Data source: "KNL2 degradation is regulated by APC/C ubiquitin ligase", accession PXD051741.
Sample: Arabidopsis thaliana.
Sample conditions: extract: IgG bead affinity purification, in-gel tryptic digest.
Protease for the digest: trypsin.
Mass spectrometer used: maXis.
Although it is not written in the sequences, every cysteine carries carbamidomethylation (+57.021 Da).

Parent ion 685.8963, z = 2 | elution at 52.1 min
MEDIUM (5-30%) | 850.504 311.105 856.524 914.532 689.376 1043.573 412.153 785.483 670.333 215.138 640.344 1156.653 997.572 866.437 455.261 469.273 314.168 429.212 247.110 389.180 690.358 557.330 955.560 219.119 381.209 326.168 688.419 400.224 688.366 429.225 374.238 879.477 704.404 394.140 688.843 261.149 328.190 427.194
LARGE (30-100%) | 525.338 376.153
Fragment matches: y8 (914.532); y9 (1043.573); y7 (785.483); b2 (215.138); y10 (1156.653); y3 (374.238)
Putative peptide: TLLEENLAILNK
Reliability: 0.90
Also possible: none close
Molecular formula: C61H107N15O20
Monoisotopic mass: 1369.7817 Da
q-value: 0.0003
Residues whose order the peaks leave open: T1-L2, N6-I9, L10-K12